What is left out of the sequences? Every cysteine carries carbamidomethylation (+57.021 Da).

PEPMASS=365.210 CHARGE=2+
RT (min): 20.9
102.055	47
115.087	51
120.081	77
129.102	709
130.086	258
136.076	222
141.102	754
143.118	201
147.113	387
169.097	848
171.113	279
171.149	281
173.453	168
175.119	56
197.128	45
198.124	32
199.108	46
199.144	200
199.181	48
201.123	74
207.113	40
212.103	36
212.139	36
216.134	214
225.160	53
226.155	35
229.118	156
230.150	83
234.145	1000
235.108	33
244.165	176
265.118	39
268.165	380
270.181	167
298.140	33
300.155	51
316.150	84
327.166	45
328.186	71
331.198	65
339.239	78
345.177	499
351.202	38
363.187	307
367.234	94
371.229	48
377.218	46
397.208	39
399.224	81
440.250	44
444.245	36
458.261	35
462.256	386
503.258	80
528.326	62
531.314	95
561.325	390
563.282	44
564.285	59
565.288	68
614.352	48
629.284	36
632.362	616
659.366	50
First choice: GVEISPK [probable]
Mods: none
Bond coverage: 3 of 6
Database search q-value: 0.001
From protein: DUF4198 domain-containing protein (CFH80_02905, A0A2D3WCK2)
Protein positions: 56-62
Protein's organism: Sulfurospirillum cavolei
Residues the ladder does not order: G1-I4
Ion assignments:
102.055,immonium E
129.102,a(2)
130.086,y(1)-17
147.113,y(1)
226.155,y(2)-18
244.165,y(2)
328.186,y(6)-17(2+)
331.198,y(3)
371.229,a(4)
399.224,b(4)
565.288,b(6)-18

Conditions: Organisms in this study: Sulfurospirillum multivorans and Sulfurospirillum cavolei NBRC 109482. Experimental condition: material: cells; extract: crude extract, short SDS gel cleanup. Proteolysis: trypsin. Acquired on Orbitrap Fusion with HCD.